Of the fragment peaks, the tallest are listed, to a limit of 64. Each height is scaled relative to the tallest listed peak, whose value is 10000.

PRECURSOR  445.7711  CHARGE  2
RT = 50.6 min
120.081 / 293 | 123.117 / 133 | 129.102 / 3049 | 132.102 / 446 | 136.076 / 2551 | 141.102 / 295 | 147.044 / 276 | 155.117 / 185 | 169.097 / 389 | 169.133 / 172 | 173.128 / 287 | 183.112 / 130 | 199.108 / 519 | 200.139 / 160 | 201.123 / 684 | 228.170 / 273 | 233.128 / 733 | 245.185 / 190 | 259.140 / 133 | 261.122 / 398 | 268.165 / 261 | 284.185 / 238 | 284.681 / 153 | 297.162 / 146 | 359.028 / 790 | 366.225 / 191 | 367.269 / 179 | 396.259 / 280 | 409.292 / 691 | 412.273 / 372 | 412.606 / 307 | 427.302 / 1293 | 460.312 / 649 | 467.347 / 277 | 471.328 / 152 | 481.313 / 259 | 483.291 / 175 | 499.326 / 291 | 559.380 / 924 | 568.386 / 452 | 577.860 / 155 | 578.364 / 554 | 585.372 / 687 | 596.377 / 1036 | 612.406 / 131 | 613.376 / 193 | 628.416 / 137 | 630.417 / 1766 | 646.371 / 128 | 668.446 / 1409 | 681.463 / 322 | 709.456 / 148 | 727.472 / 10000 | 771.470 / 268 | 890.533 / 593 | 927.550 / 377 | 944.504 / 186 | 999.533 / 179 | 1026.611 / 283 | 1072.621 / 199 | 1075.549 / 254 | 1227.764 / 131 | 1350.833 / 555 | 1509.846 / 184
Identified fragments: 132.102 -> y1+; 136.076 -> Y immonium; 141.102 -> internal PA-CO; 169.097 -> internal PA; 173.128 -> internal SL-CO; 183.112 -> internal SL-H2O; 201.123 -> internal SL; 228.170 -> internal VK; 233.128 -> a2+; 245.185 -> y2+; 261.122 -> b2+; 268.165 -> internal PAV; 396.259 -> internal PAVK; 460.312 -> y4+; 483.291 -> internal PAVKS; 559.380 -> y5+; 596.377 -> internal PAVKSL; 612.406 -> y6-H2O+; 630.417 -> y6+; 709.456 -> y7-H2O+; 727.472 -> y7+; 890.533 -> p+
Candidates:
#1 YPAVKSLL (0.99)
Formula: C43H71N9O11 | Calculated monoisotopic mass: 889.5273 Da | Bond coverage: 6 of 7 | Order not shown by the fragments: K5-S6

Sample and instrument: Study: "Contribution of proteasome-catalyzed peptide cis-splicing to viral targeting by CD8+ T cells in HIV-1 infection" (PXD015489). Material from Homo sapiens was analysed. Conditions of this sample: strain: C8166; material: T cell line cells; treatment: uninfected; extract: HLA class I-bound peptides (W6/32 immunoprecipitation). The workflow contained no protease digestion step. Run on Orbitrap Fusion Lumos.